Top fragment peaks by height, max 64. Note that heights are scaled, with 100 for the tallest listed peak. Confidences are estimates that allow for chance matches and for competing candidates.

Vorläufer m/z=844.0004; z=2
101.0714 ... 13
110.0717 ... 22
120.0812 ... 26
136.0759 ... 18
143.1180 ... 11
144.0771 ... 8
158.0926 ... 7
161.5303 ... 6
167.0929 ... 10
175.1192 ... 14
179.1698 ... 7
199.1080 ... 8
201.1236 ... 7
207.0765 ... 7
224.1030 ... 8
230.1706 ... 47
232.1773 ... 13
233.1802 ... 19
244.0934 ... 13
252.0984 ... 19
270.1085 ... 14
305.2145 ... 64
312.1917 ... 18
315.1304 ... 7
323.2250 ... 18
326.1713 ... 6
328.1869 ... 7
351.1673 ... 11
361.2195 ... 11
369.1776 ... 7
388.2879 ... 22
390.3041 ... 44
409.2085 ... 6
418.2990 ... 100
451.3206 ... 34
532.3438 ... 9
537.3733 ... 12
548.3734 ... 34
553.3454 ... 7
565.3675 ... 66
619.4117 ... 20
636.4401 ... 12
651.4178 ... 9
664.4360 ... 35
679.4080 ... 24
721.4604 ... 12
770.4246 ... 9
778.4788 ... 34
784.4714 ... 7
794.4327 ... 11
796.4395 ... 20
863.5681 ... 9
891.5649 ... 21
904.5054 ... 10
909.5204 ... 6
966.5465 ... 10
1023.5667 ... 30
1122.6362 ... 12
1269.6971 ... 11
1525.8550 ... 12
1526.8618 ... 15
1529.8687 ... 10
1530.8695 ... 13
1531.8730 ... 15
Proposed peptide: (tmtpro)-IFVGGIK(tmtpro)EDT (favoured); else (tmtpro)-LFVGGIK(tmtpro)EDT (outside chance)
Mass alone cannot separate the I and L versions.
What each peak is for the leading candidate:
imm. F: 120.0812
whole tag: 305.2145
a1: 390.3041
b1: 418.2990
a2: 537.3733
b2: 565.3675
a3: 636.4401
b3: 664.4360
b4: 721.4604
b5: 778.4788
b9^2: 784.4714
y4: 796.4395
a6: 863.5681
b6: 891.5649
y5: 909.5204
y6: 966.5465
y7: 1023.5667
y8: 1122.6362
y9: 1269.6971

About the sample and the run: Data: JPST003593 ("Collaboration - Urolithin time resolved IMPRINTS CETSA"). The sample was obtained from Homo sapiens. Conditions of this sample: strain: HEK293; material: cells; fraction: 18. Cleaved with trypsin. Instrument: Q Exactive (fragmentation by HCD).